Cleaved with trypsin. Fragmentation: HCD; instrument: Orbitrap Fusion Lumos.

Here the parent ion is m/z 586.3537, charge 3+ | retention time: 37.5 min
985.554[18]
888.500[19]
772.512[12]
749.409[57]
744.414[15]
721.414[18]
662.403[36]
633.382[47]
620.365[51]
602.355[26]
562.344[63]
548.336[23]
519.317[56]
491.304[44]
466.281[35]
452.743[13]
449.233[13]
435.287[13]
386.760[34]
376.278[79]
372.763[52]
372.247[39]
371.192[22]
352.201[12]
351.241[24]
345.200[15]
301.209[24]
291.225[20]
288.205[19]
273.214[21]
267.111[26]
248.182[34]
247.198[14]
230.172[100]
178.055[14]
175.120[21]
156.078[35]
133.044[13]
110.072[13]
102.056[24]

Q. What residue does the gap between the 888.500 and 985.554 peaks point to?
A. The step is 97.054; proline (P) has residue mass 97.053 and matches it.

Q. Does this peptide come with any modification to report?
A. Yes, the peptide bears a TMT 6/10/11-plex tag on the N-terminus and a TMT 6/10/11-plex tag on K1.

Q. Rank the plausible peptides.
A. [TMT6plex]-K[TMT6plex]NAPPEPVPPPR
Assignment confidence: confident
Could also be: nothing close

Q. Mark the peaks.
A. 102.056 -> imm(E) | 175.120 -> y(1)+ | 230.172 -> tag ion | 351.241 -> b(2)++ | 352.201 -> y(3)-NH3+ | 386.760 -> b(3)++ | 435.287 -> b(4)++ | 466.281 -> y(4)+ | 548.336 -> b(6)++ | 662.403 -> y(6)+ | 772.512 -> b(3)+ | 888.500 -> y(8)+ | 985.554 -> y(9)+

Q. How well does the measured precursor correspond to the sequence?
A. The calculated m/z comes out at 586.3540, for an error of -0.5 ppm.

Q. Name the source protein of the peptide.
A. Neurosecretory protein VGF (VGF, O15240, Homo sapiens), residues 484 to 495; it is shared, with other genes numbering 1.

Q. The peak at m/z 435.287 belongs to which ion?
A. That's b(4)++ at m/z 435.287, in other words the first 4 residues (KNAP), charge 2+.

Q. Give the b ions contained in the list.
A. b2, b3, b4 and b6.